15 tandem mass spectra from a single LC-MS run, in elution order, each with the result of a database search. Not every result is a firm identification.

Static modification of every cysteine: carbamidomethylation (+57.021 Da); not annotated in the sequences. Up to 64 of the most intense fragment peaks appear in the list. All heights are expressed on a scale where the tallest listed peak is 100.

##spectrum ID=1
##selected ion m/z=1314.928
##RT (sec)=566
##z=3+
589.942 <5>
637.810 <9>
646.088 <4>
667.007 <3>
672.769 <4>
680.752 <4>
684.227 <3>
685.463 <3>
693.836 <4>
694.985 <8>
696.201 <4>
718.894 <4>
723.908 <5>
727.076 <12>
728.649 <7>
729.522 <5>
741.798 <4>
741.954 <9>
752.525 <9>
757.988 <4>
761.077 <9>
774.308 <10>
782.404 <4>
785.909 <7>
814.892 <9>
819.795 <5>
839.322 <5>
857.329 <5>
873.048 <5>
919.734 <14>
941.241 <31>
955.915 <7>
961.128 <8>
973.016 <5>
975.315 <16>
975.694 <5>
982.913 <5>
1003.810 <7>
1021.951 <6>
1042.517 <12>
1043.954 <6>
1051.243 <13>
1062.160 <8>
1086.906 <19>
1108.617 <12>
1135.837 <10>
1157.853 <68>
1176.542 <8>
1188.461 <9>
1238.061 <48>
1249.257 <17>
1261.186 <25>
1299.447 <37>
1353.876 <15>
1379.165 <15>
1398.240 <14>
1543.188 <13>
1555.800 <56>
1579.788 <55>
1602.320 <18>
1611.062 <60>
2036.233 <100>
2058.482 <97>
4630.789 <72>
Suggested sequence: no confident match

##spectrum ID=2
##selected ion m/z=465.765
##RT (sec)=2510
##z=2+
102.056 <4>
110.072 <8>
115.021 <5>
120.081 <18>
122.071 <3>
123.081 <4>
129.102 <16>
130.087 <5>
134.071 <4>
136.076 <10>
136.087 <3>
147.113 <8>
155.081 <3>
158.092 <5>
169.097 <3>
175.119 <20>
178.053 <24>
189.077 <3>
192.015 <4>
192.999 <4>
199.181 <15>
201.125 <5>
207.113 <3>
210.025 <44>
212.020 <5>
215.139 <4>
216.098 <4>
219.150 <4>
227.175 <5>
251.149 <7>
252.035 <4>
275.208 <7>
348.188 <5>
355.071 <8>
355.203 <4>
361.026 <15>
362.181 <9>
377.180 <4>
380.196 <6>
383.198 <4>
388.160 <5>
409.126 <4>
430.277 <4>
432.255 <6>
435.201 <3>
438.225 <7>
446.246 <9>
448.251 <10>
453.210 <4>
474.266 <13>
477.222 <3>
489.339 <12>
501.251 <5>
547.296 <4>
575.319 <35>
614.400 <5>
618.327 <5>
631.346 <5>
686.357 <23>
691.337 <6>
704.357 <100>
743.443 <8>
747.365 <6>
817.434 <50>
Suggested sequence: none found

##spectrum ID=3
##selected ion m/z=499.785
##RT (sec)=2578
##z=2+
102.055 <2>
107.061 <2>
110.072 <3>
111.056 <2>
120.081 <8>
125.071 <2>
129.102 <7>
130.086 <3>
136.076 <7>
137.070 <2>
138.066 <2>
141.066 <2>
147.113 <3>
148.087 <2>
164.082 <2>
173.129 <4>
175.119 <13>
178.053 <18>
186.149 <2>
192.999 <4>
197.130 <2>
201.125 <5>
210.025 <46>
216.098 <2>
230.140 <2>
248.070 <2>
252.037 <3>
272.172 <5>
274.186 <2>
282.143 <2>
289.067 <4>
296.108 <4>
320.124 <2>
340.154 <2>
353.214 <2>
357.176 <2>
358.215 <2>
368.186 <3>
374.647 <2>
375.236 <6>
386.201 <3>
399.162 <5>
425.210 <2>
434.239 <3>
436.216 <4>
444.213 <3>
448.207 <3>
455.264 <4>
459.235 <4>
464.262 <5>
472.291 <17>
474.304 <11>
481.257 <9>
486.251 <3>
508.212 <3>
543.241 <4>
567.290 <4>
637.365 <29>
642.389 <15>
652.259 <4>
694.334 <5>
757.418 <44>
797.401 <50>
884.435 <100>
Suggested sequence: IQDGLPVTR
ID confidence: 65%
Peak annotations: 757.418 y7, 472.291 y4, 642.389 y6, 175.119 y1, 375.236 y3, 455.264 y4-NH3, 434.239 y8-H2O++, 340.154 b3-NH3, 357.176 b3
Looks chimeric with: ISCYVTVR/2 at m/z 499.26, with 201.125 b2, 274.186 y2, 474.304 y4, 637.365 y5, 797.401 y6, 884.435 y7

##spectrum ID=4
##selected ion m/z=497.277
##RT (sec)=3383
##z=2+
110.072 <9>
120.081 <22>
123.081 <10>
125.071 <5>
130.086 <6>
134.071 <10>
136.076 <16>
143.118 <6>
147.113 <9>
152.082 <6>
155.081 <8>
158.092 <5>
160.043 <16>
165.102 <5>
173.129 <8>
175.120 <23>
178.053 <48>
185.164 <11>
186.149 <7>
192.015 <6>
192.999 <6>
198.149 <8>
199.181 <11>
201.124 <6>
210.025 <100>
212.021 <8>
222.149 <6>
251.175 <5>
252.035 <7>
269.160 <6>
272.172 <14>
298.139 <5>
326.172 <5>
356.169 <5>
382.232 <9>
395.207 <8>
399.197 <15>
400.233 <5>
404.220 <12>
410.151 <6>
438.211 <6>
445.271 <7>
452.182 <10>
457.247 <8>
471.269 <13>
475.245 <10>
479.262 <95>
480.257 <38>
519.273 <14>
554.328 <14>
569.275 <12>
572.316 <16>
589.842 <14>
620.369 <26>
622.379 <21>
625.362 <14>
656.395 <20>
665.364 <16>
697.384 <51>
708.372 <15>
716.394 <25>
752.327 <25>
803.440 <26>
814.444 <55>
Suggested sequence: not identified

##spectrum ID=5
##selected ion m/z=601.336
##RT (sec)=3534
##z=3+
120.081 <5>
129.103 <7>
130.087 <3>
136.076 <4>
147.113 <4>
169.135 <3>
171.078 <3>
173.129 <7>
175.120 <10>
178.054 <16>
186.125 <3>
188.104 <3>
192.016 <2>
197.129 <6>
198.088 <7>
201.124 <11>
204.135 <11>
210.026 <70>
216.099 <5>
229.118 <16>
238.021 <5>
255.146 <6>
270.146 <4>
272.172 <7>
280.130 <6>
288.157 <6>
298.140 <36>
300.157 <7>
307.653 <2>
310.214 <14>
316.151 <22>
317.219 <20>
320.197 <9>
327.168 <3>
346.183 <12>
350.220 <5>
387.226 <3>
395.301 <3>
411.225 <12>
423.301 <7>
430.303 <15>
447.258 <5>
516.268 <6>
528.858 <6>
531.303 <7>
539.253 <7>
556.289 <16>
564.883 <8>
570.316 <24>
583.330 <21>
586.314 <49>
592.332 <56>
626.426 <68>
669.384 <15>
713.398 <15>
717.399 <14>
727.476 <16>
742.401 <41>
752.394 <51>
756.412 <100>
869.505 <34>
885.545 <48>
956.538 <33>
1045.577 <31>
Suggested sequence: no reliable match
A peptide near this m/z would explain some peaks: QSVGTTPVILGK/2 at m/z 600.35, with 147.113 y1, 204.135 y2, 216.099 b2, 317.219 y3, 430.303 y4, 626.426 y6, 727.476 y7, 885.545 y9

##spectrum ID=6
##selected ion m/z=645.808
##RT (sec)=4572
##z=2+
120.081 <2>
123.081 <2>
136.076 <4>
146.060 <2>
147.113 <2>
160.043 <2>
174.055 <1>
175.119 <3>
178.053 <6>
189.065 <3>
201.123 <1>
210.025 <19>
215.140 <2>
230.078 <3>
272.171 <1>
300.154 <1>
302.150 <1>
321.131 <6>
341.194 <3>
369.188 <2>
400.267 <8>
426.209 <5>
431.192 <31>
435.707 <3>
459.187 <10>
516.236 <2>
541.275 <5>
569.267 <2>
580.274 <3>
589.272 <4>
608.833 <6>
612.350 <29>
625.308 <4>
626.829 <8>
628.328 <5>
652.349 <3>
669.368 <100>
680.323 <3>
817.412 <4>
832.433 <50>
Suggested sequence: unassigned

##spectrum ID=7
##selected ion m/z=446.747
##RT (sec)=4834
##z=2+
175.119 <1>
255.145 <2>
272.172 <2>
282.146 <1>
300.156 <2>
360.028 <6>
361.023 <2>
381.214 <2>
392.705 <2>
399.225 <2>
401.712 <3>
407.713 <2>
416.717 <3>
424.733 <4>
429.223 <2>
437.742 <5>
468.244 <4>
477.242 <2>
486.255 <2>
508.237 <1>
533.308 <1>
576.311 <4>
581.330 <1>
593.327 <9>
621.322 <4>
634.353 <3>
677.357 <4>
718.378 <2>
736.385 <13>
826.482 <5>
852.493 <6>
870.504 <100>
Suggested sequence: EPSPPLPR
ID confidence: 30%
Peak annotations: 593.327 a6, 437.742 precursor-H2O++, 621.322 b6, 255.145 y2-NH3, 272.172 y2, 718.378 b7, 175.119 y1, 508.237 b5

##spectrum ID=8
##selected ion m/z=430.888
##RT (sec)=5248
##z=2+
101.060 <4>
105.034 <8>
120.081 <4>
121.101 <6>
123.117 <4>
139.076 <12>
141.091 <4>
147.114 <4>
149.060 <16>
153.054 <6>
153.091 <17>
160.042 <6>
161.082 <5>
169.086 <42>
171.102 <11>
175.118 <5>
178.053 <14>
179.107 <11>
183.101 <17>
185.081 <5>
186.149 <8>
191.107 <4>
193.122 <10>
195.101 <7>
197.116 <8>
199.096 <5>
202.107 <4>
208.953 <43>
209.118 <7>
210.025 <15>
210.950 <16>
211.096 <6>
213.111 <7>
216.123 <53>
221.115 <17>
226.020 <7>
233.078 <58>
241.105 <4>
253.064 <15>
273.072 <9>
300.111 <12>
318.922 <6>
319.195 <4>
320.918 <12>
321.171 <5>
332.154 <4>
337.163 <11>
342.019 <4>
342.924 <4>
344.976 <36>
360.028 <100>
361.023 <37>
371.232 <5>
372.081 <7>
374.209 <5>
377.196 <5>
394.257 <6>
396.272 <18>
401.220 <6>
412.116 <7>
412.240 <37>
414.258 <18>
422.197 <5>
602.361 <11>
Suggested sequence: unidentified

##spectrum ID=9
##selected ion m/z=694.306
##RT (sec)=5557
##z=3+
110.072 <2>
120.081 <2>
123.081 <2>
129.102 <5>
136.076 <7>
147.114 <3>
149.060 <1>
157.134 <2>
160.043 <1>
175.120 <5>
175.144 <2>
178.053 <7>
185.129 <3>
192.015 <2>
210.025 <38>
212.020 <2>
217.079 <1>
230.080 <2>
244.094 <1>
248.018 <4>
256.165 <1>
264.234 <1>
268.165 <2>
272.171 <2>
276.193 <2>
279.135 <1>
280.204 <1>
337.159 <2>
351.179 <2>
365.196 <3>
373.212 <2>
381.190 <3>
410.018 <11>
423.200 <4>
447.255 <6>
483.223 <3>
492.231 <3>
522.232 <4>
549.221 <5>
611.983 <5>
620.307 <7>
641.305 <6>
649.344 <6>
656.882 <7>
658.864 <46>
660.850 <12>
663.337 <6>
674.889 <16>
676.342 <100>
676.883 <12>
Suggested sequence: unidentified

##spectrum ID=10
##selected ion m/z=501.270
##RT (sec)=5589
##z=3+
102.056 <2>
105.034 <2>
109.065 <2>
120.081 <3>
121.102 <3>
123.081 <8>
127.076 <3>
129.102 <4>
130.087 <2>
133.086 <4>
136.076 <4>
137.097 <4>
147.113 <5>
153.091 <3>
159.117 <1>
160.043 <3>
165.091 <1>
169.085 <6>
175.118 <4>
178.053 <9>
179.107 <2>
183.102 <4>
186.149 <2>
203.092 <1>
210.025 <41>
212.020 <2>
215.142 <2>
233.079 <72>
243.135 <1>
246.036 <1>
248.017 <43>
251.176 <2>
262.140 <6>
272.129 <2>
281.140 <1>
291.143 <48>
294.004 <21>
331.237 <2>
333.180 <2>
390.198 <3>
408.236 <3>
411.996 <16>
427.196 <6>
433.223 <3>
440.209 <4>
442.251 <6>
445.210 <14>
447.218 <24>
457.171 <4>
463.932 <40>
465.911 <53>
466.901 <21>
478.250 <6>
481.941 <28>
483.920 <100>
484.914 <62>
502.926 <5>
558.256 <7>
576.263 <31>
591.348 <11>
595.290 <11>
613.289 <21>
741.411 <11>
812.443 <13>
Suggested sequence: unidentified

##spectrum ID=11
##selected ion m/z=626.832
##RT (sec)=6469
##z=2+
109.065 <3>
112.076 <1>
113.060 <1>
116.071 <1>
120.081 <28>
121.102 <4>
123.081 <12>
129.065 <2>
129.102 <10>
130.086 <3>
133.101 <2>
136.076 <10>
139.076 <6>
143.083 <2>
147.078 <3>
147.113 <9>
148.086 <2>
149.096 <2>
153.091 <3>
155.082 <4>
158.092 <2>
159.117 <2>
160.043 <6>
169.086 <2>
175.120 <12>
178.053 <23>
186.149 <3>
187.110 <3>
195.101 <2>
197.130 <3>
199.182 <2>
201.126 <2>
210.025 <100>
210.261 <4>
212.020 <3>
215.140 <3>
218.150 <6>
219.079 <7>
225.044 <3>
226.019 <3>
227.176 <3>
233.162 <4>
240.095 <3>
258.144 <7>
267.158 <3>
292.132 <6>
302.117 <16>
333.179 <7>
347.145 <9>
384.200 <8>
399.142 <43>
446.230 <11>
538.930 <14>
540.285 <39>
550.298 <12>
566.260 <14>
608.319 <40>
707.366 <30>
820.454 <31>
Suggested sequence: M(ox)ATILGFAVDAK
ID confidence: 65%
Peak annotations: 820.454 y8, 707.366 y7, 120.081 imm F, 302.117 b3-H2O, 129.102 y1-H2O, 147.113 y1, 219.079 b2, 333.179 y3, 292.132 a3, 218.150 y2, 155.082 b2-CH4SO, 130.086 y1-NH3, 201.126 y2-NH3

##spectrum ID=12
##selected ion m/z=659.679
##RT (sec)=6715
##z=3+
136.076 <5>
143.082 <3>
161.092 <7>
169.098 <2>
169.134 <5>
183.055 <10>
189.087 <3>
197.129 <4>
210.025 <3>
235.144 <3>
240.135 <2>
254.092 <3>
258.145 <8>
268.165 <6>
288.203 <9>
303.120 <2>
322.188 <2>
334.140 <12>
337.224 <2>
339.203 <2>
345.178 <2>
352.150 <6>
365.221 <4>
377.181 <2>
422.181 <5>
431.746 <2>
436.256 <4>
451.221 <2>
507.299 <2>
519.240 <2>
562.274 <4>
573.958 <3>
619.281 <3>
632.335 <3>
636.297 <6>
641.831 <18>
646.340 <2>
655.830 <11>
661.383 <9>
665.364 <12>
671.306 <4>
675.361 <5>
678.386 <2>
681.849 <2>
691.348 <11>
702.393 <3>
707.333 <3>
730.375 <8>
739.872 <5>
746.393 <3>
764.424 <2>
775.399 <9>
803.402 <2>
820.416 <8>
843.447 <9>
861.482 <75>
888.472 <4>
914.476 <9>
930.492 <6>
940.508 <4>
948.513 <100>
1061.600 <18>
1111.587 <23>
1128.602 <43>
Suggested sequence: SLGLGADPSRGALSRAM(ox)SSK
ID confidence: 40%
Peak annotations: 775.399 y15++, 258.145 b3, 820.416 b17-NH3++, 161.092 y3++, 739.872 y14++, 240.135 b3-H2O

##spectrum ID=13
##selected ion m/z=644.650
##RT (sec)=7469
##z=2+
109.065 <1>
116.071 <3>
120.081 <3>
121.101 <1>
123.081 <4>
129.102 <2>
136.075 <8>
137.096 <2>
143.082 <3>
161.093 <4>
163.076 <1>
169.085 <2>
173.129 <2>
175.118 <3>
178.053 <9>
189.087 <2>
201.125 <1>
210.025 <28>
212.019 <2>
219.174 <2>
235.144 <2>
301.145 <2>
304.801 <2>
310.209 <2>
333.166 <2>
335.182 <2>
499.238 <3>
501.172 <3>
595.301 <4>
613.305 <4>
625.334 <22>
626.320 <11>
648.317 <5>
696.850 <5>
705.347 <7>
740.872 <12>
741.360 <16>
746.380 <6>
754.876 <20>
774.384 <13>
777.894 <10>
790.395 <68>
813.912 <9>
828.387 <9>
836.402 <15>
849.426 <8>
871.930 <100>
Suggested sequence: no reliable match

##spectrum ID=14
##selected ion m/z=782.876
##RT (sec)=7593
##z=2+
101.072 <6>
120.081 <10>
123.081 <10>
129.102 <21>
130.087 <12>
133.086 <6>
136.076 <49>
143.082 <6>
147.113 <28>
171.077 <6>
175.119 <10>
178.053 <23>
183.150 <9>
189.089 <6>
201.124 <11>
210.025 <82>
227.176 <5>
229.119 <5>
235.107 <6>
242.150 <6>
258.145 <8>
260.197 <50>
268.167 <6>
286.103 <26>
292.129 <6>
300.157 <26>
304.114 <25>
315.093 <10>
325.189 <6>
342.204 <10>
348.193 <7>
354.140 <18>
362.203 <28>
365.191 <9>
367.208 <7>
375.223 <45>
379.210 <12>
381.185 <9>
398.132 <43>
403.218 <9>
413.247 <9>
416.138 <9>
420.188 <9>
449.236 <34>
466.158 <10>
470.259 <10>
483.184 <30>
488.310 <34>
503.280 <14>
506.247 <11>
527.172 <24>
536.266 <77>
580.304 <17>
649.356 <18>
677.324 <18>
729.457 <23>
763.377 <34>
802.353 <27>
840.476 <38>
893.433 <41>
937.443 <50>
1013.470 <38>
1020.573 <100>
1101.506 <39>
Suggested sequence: (pyro)-QNQEYQRLM(ox)DIK
ID confidence: 45%
Peak annotations: 260.197 y2, 136.076 imm Y, 375.223 y3, 483.184 b4, 147.113 y1, 129.102 y1-H2O, 354.140 b3, 130.087 y1-NH3, 466.158 b4-NH3, 101.072 imm Q

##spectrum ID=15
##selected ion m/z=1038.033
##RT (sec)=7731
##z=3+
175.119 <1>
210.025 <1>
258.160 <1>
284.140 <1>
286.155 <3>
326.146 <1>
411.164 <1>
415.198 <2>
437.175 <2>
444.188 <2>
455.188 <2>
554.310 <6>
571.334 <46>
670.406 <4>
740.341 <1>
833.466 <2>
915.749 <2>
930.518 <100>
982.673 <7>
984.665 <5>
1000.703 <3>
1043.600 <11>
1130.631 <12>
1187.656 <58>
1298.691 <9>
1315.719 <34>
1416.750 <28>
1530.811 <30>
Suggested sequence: unknown

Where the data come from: Sample organism: Chlamydomonas reinhardtii. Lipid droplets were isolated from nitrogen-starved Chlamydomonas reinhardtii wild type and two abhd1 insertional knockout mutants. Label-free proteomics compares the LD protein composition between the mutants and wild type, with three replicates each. The sample: material: isolated lipid droplets; treatment: nitrogen starvation; genotype: abhd1-1 knockout. Enzyme used for proteolysis: trypsin. Data were collected on Q Exactive HF.